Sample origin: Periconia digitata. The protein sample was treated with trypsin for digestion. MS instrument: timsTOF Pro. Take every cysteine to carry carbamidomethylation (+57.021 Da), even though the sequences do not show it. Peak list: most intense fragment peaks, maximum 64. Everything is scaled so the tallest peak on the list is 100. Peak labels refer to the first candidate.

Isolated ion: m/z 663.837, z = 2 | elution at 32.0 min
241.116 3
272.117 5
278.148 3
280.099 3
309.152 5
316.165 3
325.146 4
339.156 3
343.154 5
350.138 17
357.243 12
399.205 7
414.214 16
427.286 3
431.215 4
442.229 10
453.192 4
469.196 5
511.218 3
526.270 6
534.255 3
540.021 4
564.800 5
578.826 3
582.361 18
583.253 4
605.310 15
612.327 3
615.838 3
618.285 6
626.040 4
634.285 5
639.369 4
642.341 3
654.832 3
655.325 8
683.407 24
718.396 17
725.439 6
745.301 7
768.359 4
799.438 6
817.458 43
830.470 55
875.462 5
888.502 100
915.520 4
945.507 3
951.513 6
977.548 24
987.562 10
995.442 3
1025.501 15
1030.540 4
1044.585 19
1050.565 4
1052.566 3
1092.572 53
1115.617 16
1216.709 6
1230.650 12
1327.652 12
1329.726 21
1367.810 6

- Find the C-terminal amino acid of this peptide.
  It is lysine (K).

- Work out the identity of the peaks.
  * 350.138 = b3+
* 357.243 = y3+
* 511.218 = internal-DFFT
* 582.361 = y5+
* 654.832 = prec-H2O++
* 655.325 = prec-NH3++
* 683.407 = y6+
* 830.470 = y7+
* 977.548 = y8+
* 1092.572 = y9+

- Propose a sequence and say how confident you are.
  - AYDFFTPQPIK, 99%

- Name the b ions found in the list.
  b3.

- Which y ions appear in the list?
  y3, y5, y6, y7, y8 and y9.

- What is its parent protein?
  O-methyltransferase (PDIGIT_LOCUS7269, A0A9W4UE31), residues 293 to 303.

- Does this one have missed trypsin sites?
  There are none.